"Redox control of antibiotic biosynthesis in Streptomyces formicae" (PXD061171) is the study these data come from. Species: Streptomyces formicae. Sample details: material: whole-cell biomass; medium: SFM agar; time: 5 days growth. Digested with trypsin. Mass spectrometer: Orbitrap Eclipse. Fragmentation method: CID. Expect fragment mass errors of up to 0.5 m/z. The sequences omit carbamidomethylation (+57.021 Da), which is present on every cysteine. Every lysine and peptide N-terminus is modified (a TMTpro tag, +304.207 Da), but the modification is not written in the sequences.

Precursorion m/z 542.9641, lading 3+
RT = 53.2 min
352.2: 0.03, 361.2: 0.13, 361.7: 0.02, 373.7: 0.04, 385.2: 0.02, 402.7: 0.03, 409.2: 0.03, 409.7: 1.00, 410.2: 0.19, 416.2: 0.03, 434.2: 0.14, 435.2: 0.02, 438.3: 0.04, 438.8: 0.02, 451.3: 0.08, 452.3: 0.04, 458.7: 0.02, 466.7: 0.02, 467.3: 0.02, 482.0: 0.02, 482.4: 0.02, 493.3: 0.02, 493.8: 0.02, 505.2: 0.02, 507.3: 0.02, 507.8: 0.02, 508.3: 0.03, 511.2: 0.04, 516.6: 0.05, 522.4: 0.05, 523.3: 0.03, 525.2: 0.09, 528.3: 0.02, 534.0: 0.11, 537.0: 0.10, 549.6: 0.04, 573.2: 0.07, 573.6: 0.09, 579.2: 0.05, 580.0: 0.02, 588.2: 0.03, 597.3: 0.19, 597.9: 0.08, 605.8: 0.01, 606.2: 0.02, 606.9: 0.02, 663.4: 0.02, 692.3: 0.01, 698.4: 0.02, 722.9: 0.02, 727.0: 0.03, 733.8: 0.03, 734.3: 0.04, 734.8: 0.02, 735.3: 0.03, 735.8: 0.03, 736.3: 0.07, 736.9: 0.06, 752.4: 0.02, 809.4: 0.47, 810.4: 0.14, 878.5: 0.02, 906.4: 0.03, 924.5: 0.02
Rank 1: ELRDTYEIAGR
Probability: 90%
PTMs: only the fixed ones
Backbone bonds with an ion: 5 of 10
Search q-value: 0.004
Protein: Uncharacterized protein (KY5_6407c, A0A291QJ05)
Location: 166-176
Organism: Streptomyces formicae
Neutral mass: 1625.870 Da
Order taken from the database: R3-D4, T5-E7, I8-G10
Assigned peaks:
y4: 416.2
y7: 809.4
y9+++: 361.2
b1: 434.2
b4++: 409.7
b10++: 727.0
b5-H2O++: 451.3
y10++ or b7-H2O++: 597.3
precursor-H2O+++: 537.0
b1 13C: 435.2
y7 13C: 810.4